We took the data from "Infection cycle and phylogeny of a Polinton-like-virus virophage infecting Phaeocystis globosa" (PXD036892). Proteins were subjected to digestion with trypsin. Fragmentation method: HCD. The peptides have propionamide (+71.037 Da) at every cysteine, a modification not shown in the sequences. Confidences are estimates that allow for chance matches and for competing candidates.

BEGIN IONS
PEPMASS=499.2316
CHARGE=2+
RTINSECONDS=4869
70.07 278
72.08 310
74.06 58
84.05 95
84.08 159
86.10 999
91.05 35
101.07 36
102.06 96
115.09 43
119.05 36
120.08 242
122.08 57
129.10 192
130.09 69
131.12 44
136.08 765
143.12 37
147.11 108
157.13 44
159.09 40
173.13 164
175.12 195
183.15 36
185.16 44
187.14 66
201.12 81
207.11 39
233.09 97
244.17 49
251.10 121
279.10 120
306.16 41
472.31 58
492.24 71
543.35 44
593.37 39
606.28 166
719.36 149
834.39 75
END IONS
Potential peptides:
1. YDINWMR: 99%
Elemental formula: C45H64N12O12S
Monoisotopic mass: 996.4487 Da
Precursor error: -0.1 ppm
Explained intensity: 51%
Bonds covered: 6 of 6
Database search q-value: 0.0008
Protein: Light harvesting protein (PANT1444_LOCUS7101, A0A7S0ED18)
Protein positions: 61-67
Precursor neutral mass: 996.449 Da
Order not fixed by the main ion series: none
Explained peaks: {"imm L/I": 86.10, "imm Y": 136.08, "imm W": 159.09, "y1": 175.12, "a2": 251.10, "b2": 279.10, "y2": 306.16, "y3": 492.24, "y4": 606.28, "y5": 719.36, "y6": 834.39}